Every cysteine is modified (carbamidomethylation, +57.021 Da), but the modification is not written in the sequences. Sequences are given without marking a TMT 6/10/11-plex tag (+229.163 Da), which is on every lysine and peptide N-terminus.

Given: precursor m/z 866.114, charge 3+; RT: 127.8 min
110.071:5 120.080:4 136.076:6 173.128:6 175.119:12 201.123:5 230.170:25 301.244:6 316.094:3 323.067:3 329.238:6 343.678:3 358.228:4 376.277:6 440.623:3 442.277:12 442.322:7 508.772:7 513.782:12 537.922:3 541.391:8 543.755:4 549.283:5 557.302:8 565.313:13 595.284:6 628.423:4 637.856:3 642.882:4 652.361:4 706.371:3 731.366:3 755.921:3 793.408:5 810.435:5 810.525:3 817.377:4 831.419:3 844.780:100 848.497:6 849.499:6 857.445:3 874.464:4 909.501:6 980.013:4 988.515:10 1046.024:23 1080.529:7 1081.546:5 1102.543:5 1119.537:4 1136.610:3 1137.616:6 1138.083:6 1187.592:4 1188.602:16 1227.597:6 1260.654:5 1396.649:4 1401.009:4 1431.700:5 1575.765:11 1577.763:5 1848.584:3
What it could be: {"VLVSLSAGGRDEGNYLDDALM[Oxidation]R": "almost certain, 99%"}
Mods: oxidation on M21; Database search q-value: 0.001; Protein: Annexin (ANXA5, A0ABI7ZFW7)
Ion assignments:
110.071 5 ?
120.080 4 ?
136.076 6 imm. Y
173.128 6 ?
175.119 12 y1
201.123 5 ?
230.170 25 tag ion
301.244 6 a1
316.094 3 ?
323.067 3 ?
329.238 6 b1
343.678 3 ?
358.228 4 ?
376.277 6 ?
440.623 3 ?
442.277 12 y4-CH4SO
442.322 7 b2
508.772 7 ?
513.782 12 ?
537.922 3 ?
541.391 8 b3
543.755 4 ?
549.283 5 ?
557.302 8 y5-CH4SO
565.313 13 ?
595.284 6 ?
628.423 4 b4
637.856 3 ?
642.882 4 b11++
652.361 4 ?
706.371 3 ?
731.366 3 ?
755.921 3 ?
793.408 5 ?
810.435 5 ?
810.525 3 b6-H2O
817.377 4 ?
831.419 3 ?
844.780 100 precursor-CH4SO+++
848.497 6 ?
849.499 6 ?
857.445 3 ?
874.464 4 b15++
909.501 6 ?
980.013 4 b17-NH3++
988.515 10 b17++
1046.024 23 b18++
1080.529 7 ?
1081.546 5 b19++
1102.543 5 ?
1119.537 4 y10-CH4SO
1136.610 3 ?
1137.616 6 ?
1138.083 6 b20++
1187.592 4 ?
1188.602 16 ?
1227.597 6 ?
1260.654 5 ?
1396.649 4 ?
1401.009 4 ?
1431.700 5 ?
1575.765 11 ?
1577.763 5 ?
1848.584 3 ?

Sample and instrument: Species of origin: Felis catus. Experimental condition: material: kidney medulla. Peptides were generated by digestion with trypsin. The instrument in this experiment was Orbitrap Fusion Lumos.